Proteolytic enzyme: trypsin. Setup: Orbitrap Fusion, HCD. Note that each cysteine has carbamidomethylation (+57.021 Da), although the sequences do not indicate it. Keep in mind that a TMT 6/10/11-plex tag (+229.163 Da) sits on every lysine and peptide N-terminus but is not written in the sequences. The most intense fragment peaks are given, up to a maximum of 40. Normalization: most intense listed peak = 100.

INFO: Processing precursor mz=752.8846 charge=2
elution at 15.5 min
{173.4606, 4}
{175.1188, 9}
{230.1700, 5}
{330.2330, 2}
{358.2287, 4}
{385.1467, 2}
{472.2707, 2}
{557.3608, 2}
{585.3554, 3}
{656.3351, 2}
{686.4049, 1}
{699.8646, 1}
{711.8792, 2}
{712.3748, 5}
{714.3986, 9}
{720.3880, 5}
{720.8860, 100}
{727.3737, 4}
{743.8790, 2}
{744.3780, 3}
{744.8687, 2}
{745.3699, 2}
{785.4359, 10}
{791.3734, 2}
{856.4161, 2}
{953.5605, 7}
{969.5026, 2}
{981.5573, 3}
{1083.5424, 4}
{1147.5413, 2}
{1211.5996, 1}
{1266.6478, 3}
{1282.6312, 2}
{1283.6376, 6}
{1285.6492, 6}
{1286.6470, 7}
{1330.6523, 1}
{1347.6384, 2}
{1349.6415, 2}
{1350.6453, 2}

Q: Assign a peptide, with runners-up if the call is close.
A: {"QNLEAPVM[+15.9949]SDR": 0.99}

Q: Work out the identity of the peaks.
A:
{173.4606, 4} none
{175.1188, 9} y1
{230.1700, 5} whole tag
{330.2330, 2} a1
{358.2287, 4} b1
{385.1467, 2} none
{472.2707, 2} b2
{557.3608, 2} a3
{585.3554, 3} b3
{656.3351, 2} y6-64
{686.4049, 1} a4
{699.8646, 1} none
{711.8792, 2} none
{712.3748, 5} none
{714.3986, 9} b4
{720.3880, 5} none
{720.8860, 100} prec-64^2
{727.3737, 4} y7-64
{743.8790, 2} prec-18^2
{744.3780, 3} prec-17^2
{744.8687, 2} none
{745.3699, 2} none
{785.4359, 10} b5
{791.3734, 2} y7
{856.4161, 2} y8-64
{953.5605, 7} a7
{969.5026, 2} y9-64
{981.5573, 3} b7
{1083.5424, 4} y10-64
{1147.5413, 2} y10
{1211.5996, 1} none
{1266.6478, 3} b10-64
{1282.6312, 2} none
{1283.6376, 6} none
{1285.6492, 6} none
{1286.6470, 7} none
{1330.6523, 1} b10
{1347.6384, 2} none
{1349.6415, 2} none
{1350.6453, 2} none

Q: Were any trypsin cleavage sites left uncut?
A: Zero missed sites.

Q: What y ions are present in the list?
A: y1, y7 and y10.

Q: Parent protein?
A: Probable inactive serine protease 37 (PRSS37, A4D1T9), residues 151 to 161.